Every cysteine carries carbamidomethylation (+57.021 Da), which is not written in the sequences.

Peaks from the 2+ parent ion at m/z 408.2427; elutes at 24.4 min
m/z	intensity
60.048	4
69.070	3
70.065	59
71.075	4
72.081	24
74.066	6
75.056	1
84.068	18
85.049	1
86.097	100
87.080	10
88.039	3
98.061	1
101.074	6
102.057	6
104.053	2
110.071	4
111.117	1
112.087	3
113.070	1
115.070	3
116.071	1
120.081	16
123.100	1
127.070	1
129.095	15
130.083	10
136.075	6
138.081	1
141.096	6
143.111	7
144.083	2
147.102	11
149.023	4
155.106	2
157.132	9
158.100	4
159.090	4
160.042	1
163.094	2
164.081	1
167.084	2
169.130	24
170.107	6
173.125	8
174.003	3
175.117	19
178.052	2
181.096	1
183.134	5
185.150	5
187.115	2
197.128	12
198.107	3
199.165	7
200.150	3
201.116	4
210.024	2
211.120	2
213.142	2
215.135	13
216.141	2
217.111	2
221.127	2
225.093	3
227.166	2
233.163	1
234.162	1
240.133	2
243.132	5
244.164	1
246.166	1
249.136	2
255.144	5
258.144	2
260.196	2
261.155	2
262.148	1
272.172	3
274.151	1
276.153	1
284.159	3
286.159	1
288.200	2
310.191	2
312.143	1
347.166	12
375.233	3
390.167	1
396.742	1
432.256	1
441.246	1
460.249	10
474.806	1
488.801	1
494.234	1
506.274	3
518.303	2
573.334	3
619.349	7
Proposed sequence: VPLMSLR
Confidence: 50%
Next best: -
Measured neutral mass: 814.471 Da
Ions assigned:
  70.065 immonium P
  72.081 immonium V
  86.097 immonium L/I
  104.053 immonium M
  112.087 immonium R-NH3
  169.130 a2
  175.117 y1
  197.128 b2
  288.200 y2
  375.233 y3
  441.246 b4
  506.274 y4
  619.349 y5

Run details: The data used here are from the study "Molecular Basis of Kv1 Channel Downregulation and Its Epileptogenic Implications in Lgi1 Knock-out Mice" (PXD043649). The analysed material came from Mus musculus. The study asks why Kv1 potassium channels are downregulated in Lgi1 knock-out mice, a model of autosomal dominant lateral temporal lobe epilepsy. Kv1.2 complexes were immunoprecipitated from brains or hippocampi of wild type and Lgi1 knock-out juvenile mice in triplicate and analysed by mass spectrometry to compare the Kv1 interactome. Conditions of this sample: extract: anti-Kv1.2 immunoprecipitate (CHAPS-solubilised). Protease: trypsin. Acquisition instrument: Q Exactive.